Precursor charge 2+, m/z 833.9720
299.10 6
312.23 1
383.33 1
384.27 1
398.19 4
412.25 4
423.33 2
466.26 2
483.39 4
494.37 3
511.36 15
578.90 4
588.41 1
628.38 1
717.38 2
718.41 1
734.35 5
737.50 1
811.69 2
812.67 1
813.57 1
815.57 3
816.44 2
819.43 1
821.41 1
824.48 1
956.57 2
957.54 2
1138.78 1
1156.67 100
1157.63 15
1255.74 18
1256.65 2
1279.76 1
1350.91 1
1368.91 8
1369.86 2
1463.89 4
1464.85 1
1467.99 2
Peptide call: AQVIVPDDQLSLAIGK
Reliability: very high, 99%
Molecular formula: C74H127N19O24
Error: -0.4 ppm
Bond coverage: 7 of 15
Neutral mass: 1665.929 Da
Stretches of unproven order: A1-Q2, P6-L10, S11-L12, A13-I14, G15-K16
Annotation:
ion	m/z
b3	299.10
b4	412.25
b5-17	494.37
b5	511.36
y11^2	578.90
y6	588.41
y14^2	734.35
b8-17	821.41
y11	1156.67
y11+i	1157.63
y12	1255.74
y12+i	1256.65
b12	1279.76
y13	1368.91
y13+i	1369.86
b14	1463.89
b14+i	1464.85
y14	1467.99

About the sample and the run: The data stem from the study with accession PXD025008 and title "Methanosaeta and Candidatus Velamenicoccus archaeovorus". Conditions of this sample: run type: fraction series; organism: Methanosaeta and Candidatus Velamenicoccus archaeovorus (enrichment culture); material: cells; medium: methanogenic medium with limonene as carbon source; extract: 10 000 S pellet (10kS cells); fraction: gel slice 01. Protein digestion was performed with trypsin. Mass spectrometer: LTQ Orbitrap Velos. Fragmentation method: CID. Low-resolution MS/MS; allow 0.5 m/z on fragment masses.